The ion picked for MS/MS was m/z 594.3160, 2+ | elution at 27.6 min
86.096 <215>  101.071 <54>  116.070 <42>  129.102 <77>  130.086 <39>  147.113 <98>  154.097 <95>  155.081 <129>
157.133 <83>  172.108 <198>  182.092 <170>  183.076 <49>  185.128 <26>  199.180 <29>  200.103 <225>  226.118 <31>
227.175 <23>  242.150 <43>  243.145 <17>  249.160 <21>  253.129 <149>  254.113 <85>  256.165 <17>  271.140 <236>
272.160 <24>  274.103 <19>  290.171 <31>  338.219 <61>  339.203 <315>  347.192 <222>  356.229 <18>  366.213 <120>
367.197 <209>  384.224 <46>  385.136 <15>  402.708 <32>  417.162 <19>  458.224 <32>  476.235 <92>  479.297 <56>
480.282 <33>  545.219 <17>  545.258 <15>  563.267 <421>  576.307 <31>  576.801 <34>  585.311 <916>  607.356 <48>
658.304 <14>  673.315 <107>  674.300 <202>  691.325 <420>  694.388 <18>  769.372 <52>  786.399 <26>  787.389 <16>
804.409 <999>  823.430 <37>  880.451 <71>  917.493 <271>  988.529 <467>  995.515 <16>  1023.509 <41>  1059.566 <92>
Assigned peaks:
y1 147.113
y2 290.171
y3 347.192
y4 476.235
y5 563.267
y6 691.325
y7 804.409
y7^2 402.708
y8 917.493
y9 988.529
y10 1059.566
b2 200.103
b3 271.140
b4 384.224
y1-18 129.102
y1-17 130.086
y2-18 272.160
y4-18 458.224
y5-18 545.258
y6-18 673.315
y6-17 674.300
y7-18 786.399
y7-17 787.389
b2-18 182.092
b2-17 183.076
b3-18 253.129
b3-17 254.113
b4-18 366.213
b4-17 367.197
b5-18 479.297
b5-17 480.282
b6-18 607.356
b7-18 694.388
b8-18 823.430
b9-18 880.451
b10-18 1023.509
a1 101.071
a2 172.108
a3 243.145
a4 356.229
prec-18^2 585.311
internal AI-28 157.133
internal AI 185.128
internal IL-28 199.180
internal IL 227.175
internal LQ 242.150
internal AAI 256.165
internal SEG 274.103
internal SEGE(+14.02) 417.162
immonium L/I 86.096
Match: QAAILQSEGE(+14.02)K
Estimated probability: 0.90
Competing matches: -
Molecular formula: C50H86N14O19 | Precursor error: -1.6 ppm | Share of listed intensity explained: 89% | Backbone bonds with an ion: 10 of 10 | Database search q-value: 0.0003 | Precursor neutral mass: 1186.617 Da | Order not fixed by the main ion series: none

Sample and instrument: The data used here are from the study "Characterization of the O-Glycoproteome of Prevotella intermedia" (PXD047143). Source organism: Prevotella intermedia ATCC 25611 = DSM 20706. Recorded for this sample: strain: ATCC 25611. Cleaved with trypsin. Acquisition was done on Orbitrap Fusion Lumos.